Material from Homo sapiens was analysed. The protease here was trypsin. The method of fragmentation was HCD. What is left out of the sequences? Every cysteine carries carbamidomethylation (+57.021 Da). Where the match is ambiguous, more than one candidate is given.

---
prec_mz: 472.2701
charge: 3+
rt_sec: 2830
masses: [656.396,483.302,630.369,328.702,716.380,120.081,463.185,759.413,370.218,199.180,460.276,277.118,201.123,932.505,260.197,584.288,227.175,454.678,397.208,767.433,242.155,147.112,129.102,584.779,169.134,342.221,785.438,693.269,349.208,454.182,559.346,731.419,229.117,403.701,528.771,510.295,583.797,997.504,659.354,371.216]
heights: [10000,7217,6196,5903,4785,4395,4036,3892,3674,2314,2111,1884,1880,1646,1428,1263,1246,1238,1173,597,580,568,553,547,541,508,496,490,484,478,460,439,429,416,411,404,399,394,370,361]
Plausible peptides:
* RNVIFQ[Deamidated]PVAELK [99%]
Modifications: deamidation on Q6
Elemental formula: C65H107N17O18
Theoretical neutral mass: 1413.7980 Da
Precursor error: -6.7 ppm
Neutral mass: 1413.788 Da
Marked peaks:
mz,ion
147.112,y1
260.197,y2
460.276,y4
559.346,y5
656.396,y6
328.702,y6^2
785.438,y7
932.505,y8
370.218,b3
483.302,b4
242.155,b4^2
630.369,b5
759.413,b6
129.102,y1-18
767.433,y7-18
342.221,a3
731.419,a6
277.118,internal FQ[Deamidated]
397.208,internal Q[Deamidated]PVA
120.081,imm F